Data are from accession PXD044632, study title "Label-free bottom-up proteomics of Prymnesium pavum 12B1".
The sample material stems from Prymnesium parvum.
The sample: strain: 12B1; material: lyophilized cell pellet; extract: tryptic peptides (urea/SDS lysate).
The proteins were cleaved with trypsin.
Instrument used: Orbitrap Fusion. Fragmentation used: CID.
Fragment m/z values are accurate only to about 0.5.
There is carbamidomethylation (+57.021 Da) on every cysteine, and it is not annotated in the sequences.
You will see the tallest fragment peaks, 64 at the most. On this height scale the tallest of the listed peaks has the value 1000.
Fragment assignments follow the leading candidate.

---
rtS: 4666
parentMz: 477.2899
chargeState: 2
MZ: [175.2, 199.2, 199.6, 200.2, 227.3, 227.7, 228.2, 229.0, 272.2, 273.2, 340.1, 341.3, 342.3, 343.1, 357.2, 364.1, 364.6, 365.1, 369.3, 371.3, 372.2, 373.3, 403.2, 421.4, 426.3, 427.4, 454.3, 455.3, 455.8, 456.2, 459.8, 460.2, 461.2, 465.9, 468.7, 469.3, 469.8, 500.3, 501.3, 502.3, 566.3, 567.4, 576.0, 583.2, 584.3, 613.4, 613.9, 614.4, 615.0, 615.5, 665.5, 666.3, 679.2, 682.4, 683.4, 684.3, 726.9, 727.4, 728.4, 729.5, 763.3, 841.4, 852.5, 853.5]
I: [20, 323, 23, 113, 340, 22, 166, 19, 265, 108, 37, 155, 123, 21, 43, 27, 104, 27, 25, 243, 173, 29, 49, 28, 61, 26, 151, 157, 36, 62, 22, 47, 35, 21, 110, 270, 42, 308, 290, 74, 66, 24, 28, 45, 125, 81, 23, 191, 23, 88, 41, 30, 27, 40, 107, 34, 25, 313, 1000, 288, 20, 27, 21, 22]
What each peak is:
y1 +R 175.2
y2 +P 272.2
y3 +V 371.3
y4 +E 500.3
y5 +L 613.4
y6 +N 727.4
b2 +LL 227.3
b3 +N 341.3
b4 +L 454.3
b6 +EV 682.4
b5-NH3 566.3
b6-NH3 665.5
a2 199.2
a4 426.3
b5-NH3 13C 567.4
Top candidate: LLNLEVPR
Confidence: secure, 99%
Mods: none
Formula: C43H76N12O12
Protein's organism: Prymnesium parvum
Stretches of unproven order: none